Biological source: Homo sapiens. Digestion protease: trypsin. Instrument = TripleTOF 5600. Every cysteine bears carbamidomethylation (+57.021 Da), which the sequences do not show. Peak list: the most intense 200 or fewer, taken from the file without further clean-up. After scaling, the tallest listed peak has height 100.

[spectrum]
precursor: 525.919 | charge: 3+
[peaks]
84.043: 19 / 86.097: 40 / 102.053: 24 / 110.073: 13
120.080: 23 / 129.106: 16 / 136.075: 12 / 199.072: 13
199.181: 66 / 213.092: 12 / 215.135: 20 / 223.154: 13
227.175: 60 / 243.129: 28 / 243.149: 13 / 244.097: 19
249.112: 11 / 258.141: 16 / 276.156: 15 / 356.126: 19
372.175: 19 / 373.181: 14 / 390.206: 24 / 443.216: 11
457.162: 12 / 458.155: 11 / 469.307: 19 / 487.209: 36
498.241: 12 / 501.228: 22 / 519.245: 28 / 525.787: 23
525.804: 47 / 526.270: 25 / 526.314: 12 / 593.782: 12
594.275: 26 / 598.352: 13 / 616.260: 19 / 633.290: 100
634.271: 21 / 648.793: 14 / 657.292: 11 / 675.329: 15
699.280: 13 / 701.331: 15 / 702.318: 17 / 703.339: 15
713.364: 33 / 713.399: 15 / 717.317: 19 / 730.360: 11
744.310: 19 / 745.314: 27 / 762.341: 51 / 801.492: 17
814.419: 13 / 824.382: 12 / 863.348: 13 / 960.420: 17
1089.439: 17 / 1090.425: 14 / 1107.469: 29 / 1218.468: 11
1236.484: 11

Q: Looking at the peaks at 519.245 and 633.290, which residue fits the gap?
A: For a gap of 114.045, the match is asparagine (N), with residue mass 114.043.

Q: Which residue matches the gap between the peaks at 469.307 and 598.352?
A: The match is glutamate (E): gap 129.045, residue mass 129.043.

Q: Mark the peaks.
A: 86.097 L/I immonium; 199.181 a2; 227.175 b2; 244.097 EN internal; 258.141 y2-H2O; 276.156 y2; 390.206 y3; 469.307 b4; 487.209 IEED internal; 501.228 y4-H2O; 519.245 y4; 598.352 b5; 616.260 y5-NH3; 633.290 y5; 713.364 b6; 744.310 y6-H2O; 745.314 y6-NH3; 762.341 y6; 814.419 b7; 1089.439 y9-H2O; 1090.425 y9-NH3; 1107.469 y9; 1218.468 y10-H2O; 1236.484 y10

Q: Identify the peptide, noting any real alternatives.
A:
1) LIIEEDTENENEK: 99%

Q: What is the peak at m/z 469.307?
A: m/z 469.307: b4, the first 4 residues (LIIE), charge 1+.